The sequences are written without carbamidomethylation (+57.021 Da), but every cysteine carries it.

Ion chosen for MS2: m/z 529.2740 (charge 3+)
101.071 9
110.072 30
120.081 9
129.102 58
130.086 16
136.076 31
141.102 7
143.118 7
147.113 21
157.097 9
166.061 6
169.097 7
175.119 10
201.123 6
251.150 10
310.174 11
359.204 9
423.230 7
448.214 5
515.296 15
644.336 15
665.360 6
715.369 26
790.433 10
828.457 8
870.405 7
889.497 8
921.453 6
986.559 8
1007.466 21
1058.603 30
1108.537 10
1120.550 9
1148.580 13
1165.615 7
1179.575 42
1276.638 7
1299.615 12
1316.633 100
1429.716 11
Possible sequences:
1. GVIHAGRDDLNQYK: 99%
Molecular formula: C68H108N22O22 | Matched intensity: 64% | Bonds covered: 9 of 13 | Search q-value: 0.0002 | Neutral mass: 1584.800 Da
Peak labels: 101.071 Q immonium, 110.072 H immonium, 129.102 a2, 130.086 y1-NH3, 136.076 Y immonium, 147.113 y1, 157.097 b2, 251.150 internal IH, 310.174 y2, 448.214 y7^2, 665.360 y5, 921.453 b9, 1108.537 y9, 1148.580 b11, 1179.575 y10, 1276.638 b12, 1299.615 y11-NH3, 1316.633 y11, 1429.716 y12

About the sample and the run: Proteins were cut into peptides with trypsin. Fragment peaks have been charge-reduced to 1+ wherever their charge could be determined.